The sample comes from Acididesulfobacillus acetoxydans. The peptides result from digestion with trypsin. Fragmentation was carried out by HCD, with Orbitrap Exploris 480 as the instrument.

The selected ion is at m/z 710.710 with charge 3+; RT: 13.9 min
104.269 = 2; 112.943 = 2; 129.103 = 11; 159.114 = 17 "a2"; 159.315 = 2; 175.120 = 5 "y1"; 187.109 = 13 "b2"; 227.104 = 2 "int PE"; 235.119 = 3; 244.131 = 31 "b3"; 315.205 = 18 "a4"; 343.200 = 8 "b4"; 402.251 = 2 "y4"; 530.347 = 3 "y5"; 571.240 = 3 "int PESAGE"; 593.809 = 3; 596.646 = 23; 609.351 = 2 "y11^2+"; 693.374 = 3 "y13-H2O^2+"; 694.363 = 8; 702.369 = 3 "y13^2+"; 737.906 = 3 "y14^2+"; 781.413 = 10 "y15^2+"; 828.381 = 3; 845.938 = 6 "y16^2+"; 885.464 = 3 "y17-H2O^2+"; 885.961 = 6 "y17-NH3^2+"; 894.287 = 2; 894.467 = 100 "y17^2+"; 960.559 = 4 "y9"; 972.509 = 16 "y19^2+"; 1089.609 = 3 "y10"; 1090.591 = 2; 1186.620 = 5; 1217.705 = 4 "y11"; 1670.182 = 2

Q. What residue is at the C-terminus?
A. Arginine (R).

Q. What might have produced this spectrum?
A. SVGVPESAGEKESLTEKGGLR
Reliability: 99%
Other candidates: none

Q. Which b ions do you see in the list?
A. b2, b3 and b4.

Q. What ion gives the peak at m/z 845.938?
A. m/z 845.938 is assigned as y16^2+, that is, the last 16 residues (ESAGEKESLTEKGGLR), charge 2+.